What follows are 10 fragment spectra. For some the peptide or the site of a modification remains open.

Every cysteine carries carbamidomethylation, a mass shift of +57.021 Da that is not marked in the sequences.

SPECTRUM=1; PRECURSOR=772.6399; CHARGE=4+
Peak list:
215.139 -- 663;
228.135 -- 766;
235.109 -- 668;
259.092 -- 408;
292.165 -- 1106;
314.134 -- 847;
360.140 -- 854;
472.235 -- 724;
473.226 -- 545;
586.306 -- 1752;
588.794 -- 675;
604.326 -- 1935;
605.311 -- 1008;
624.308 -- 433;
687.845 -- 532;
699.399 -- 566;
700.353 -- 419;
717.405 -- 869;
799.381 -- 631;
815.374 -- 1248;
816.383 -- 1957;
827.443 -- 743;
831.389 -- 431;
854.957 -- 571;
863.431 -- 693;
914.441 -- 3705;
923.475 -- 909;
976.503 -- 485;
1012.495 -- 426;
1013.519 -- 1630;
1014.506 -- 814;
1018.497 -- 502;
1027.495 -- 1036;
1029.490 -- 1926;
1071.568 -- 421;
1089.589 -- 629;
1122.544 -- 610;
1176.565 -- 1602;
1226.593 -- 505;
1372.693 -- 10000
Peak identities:
1372.693	y12+
914.441	y8+
816.383	b7+
1029.490	b9+
1013.519	y9+
1176.565	y10+
815.374	y7+
292.165	b2+
360.140	internal TEE
314.134	internal PTD
228.135	internal NL
472.235	y4+
863.431	y15-H2O++
588.794	y10++
215.139	internal LT
473.226	internal TEEL
1226.593	b11-NH3+
700.353	y6+
259.092	internal EE
Candidate peptides: {"YKPTDPNVNLTTEELPVYVVDLDHGMK": 0.90}
Formula: C138H215N33O45S | Precursor mass error: +1.1 ppm | Bond coverage: 10 of 26 | Residues the ladder does not order: Y1-K2, P3-N7, V8-N9, L10-L15, P16-V17, L22-D23, H24-K27

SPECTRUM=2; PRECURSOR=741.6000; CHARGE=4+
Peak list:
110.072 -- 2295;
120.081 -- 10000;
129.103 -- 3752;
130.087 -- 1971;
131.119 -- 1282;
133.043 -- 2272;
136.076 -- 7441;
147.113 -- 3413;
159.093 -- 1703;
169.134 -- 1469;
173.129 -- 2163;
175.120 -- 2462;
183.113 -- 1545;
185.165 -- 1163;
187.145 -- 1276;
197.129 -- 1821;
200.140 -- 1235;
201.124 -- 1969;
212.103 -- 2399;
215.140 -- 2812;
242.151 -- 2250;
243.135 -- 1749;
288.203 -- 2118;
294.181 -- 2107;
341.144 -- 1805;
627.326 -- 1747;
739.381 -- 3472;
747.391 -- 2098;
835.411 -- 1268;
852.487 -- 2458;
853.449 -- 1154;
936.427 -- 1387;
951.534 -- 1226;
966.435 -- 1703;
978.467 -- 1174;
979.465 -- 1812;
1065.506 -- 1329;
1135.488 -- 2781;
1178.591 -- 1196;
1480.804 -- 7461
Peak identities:
120.081	F immonium
136.076	Y immonium
129.103	y1-H2O+
739.381	y6+
147.113	y1+
1135.488	b10+
133.043	C(cam) immonium
294.181	y2+
130.087	y1-NH3+
341.144	internal PNE
627.326	b5-H2O+
951.534	y8+
Candidate peptides: {"EYRPVCGTDGITYPNECVLCATIFK": 0.60, "none of these": 0.40}

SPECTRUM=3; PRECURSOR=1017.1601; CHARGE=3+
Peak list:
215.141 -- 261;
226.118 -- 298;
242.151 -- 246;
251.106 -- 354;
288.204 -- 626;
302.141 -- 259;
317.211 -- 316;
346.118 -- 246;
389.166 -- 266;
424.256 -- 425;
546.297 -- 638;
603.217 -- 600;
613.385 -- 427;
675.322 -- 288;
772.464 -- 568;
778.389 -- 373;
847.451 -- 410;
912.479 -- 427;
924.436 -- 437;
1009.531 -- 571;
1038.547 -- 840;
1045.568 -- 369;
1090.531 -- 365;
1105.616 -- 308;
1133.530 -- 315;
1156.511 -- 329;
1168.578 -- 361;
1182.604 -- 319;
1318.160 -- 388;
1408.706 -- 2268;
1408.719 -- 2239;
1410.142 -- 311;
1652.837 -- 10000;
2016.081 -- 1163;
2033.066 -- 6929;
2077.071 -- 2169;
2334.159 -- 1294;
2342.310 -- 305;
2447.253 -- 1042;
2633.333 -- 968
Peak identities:
1652.837	y15+
1408.719	y13+
2334.159	y22+
2447.253	y23+
2633.333	y25+
1038.547	y20++
546.297	y5+
603.217	b7+
772.464	y7+
778.389	y14++
1045.568	y10+
1182.604	y11+
346.118	b4+
Candidate peptides: {"ACGGAGEIEEGPVGIPFPEHSADLLGSLNR": 0.90}
Formula: C131H205N37O45S | Precursor mass error: -0.9 ppm | Bond coverage: 12 of 29 | Residues the ladder does not order: A1-G4, G6-E7, G11-I15, P18-E19, S21-D23, G26-R30

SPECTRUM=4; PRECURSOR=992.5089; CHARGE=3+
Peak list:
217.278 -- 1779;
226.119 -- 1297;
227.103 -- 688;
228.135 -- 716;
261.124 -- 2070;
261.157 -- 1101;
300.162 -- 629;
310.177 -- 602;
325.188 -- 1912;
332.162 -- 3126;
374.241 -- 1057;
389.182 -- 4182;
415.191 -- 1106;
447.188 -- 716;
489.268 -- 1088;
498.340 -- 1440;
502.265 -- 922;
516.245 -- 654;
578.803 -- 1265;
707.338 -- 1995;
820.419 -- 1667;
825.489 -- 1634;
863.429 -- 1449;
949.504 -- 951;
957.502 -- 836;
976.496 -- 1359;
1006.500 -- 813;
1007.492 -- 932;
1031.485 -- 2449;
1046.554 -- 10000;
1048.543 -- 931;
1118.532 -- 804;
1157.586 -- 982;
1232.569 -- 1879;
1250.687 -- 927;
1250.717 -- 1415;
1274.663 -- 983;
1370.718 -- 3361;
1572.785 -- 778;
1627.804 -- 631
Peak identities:
1046.554	y9+
1370.718	y12+
707.338	internal PEGYLF
325.188	internal PVQ
863.429	b8+
976.496	b9+
578.803	y10-H2O++
261.157	y2+
489.268	y4+
374.241	y3+
1157.586	y10-NH3+
949.504	y8+
1048.543	y18-NH3++
1572.785	y14+
447.188	internal PEGY
Candidate peptides: {"GVPEGYLFIWLQDSPVQPFEALDINK": 0.90}
Formula: C141H207N31O40 | Precursor mass error: -2.3 ppm | Bond coverage: 9 of 25 | Residues the ladder does not order: G1-F8, W10-Q12, D13-S14, P15-Q17, F19-L22, N25-K26

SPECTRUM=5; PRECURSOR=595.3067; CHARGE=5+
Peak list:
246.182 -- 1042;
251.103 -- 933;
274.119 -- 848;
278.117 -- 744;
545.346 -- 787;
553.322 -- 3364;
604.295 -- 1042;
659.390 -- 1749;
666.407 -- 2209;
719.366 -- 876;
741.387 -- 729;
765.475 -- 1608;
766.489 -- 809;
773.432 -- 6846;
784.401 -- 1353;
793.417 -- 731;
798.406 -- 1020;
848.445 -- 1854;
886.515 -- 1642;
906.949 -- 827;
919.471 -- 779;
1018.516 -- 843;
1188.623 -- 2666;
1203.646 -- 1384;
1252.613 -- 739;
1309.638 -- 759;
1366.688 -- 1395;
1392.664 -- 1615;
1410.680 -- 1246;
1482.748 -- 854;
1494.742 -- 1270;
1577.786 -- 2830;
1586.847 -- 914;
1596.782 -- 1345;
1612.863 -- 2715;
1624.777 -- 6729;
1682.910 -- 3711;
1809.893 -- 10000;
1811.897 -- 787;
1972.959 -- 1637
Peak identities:
1809.893	b17+
773.432	y6+
1577.786	b15-H2O+
659.390	y5+
886.515	y7+
1972.959	b18+
1366.688	b12+
1203.646	b11+
1494.742	b14+
246.182	y2+
798.406	b15++
719.366	b13++
545.346	y4+
278.117	internal YN
Candidate peptides: {"GKPEAHFSLVHYAGTVDYNINNWLVK": 0.90}
Formula: C138H202N36O38 | Precursor mass error: -0.3 ppm | Bond coverage: 12 of 25 | Residues the ladder does not order: G1-H11, V16-D17, W23-L24, V25-K26

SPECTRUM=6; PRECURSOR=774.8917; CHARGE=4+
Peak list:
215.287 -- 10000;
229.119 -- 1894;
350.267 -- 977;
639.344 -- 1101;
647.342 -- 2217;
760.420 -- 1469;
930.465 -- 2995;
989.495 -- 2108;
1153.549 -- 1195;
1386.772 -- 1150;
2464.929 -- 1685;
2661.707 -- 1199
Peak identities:
930.465	b9+
647.342	y5+
989.495	y8+
760.420	y6+
Candidate peptides: {"SPATMTILDIGIPTGFTVEYNDLEELTR": 0.60, "none of these": 0.40}

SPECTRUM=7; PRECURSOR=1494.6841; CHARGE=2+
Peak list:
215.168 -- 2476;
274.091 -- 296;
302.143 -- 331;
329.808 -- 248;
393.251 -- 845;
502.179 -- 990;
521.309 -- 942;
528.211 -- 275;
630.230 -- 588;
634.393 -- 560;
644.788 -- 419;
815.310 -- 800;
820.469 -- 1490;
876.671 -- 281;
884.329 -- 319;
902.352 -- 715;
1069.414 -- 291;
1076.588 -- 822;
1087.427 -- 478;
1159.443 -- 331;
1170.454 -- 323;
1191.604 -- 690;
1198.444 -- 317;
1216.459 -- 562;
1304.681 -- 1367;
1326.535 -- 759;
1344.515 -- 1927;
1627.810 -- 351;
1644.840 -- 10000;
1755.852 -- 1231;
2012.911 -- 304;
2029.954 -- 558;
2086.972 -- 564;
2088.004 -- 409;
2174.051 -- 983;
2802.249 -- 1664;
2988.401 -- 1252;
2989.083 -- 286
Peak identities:
1644.840	y13+
1344.515	b15+
820.469	y6+
1304.681	y10+
1755.852	y14-NH3+
502.179	internal PSSDD
2174.051	y19+
521.309	y4+
393.251	y3+
1076.588	y8+
815.310	b9+
1326.535	b15-H2O+
902.352	b10+
1191.604	y9+
1216.459	b14+
634.393	y5+
1087.427	b13+
1627.810	y13-NH3+
884.329	b10-H2O+
1198.444	b14-H2O+
1069.414	b13-H2O+
Candidate peptides: {"GGAPSSDDQSGGAEQPQDLDQQWLQFVK": 0.90}
Formula: C127H190N36O48 | Precursor mass error: +0.1 ppm | Bond coverage: 12 of 27 | Residues the ladder does not order: G1-Q9, G11-A13, P16-D18, F26-K28

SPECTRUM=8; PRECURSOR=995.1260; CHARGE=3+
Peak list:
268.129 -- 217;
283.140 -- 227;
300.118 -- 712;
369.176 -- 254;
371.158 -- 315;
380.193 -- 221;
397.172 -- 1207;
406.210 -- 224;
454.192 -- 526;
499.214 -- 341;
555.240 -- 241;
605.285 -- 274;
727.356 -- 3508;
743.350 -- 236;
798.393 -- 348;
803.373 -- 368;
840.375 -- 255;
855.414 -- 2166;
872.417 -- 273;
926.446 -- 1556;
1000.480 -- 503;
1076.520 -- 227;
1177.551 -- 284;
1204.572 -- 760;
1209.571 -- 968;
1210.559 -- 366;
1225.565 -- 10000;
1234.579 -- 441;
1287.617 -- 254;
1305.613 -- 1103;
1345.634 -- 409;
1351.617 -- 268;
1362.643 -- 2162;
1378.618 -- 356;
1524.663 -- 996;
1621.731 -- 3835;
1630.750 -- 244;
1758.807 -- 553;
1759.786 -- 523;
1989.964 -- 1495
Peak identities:
1225.565	y13+
1621.731	y17+
1362.643	b16+
397.172	internal PP(ox)GE
1305.613	b15+
1524.663	y16+
1204.572	b14+
300.118	internal P(ox)GE
1758.807	b20+
454.192	internal P(ox)GEPG
1000.480	b12+
1345.634	b16-NH3+
371.158	internal EPGS
872.417	b11+
369.176	internal TGPP(ox)
1287.617	b15-H2O+
283.140	internal GPQ
406.210	b5+
380.193	internal PGPQ
268.129	internal GPP(ox)
Candidate peptides: {"GPPGPAGSPGPQGFTGPP(ox)GEPGEPGSPGPMGSR": 0.85, "none of these": 0.15}
Formula: C128H191N37O44S | Precursor mass error: -0.2 ppm | Bond coverage: 8 of 32 | Residues the ladder does not order: G1-P5, A6-P11, G13-F14, P18-E20, P21-R33

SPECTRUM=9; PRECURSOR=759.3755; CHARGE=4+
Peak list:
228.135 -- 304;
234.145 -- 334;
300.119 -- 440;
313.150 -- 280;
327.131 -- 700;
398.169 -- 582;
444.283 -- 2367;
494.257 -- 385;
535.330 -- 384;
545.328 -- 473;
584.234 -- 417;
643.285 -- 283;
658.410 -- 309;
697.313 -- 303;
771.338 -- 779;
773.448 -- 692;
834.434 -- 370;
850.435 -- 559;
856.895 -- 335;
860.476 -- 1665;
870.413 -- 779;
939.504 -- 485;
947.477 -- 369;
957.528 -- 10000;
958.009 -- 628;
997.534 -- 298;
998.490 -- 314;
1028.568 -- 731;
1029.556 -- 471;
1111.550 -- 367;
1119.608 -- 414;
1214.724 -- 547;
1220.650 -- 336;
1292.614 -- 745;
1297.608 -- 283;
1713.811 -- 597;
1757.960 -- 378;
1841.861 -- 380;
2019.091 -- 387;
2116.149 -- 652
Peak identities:
957.528	y9+
444.283	y4+
860.476	y8+
1028.568	y10+
327.131	b3-H2O+
773.448	y7+
398.169	b4-H2O+
939.504	y9-H2O+
545.328	y5+
300.119	internal PSD
584.234	b6-H2O+
1841.861	b17-H2O+
856.895	b16++
234.145	y2+
658.410	y6+
228.135	internal QV
697.313	b7-H2O+
Candidate peptides: {"ETNAGELQVSDGHFVQFFAPSDLTPLSK": 0.90}
Formula: C136H204N34O45 | Precursor mass error: +0.3 ppm | Bond coverage: 9 of 27 | Residues the ladder does not order: E1-Q16, P25-L26, S27-K28

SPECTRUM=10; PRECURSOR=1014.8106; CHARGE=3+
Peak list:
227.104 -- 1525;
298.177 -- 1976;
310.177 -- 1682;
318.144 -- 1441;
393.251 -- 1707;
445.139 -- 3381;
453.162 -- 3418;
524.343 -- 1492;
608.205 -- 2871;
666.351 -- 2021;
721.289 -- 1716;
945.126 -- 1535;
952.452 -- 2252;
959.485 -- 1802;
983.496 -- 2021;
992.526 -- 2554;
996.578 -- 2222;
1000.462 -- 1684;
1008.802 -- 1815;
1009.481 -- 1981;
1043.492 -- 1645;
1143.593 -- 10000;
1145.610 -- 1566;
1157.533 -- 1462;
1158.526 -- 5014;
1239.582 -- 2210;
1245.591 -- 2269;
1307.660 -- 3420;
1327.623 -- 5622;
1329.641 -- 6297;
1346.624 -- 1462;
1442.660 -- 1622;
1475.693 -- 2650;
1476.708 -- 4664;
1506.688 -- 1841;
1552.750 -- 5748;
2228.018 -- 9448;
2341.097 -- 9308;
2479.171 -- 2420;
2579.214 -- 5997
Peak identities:
2228.018	y19+
2341.097	y20+
2579.214	y22+
1552.750	y14+
1239.582	y21++
1008.802	p-H2O+++
318.144	b3-H2O+
Candidate peptides: {"STFQTHLCITWDSATGLTGFWEDGRR": 0.60, "none of these": 0.40}

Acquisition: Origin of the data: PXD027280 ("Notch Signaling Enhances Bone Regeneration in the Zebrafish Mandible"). Biological source: Danio rerio. The study asks how Notch signaling affects bone regeneration after mandibular injury in zebrafish, using pharmacological Notch inhibition and conditional transgenic Notch stimulation. Proteomics of the regenerating mandible tissue was used to examine how Notch shapes the metabolic landscape of the callus. Protein digestion was performed with trypsin. Source instrument: Q Exactive HF. Peaks come from MaxQuant's processed lists, in which most multiply charged fragments are given as 1+.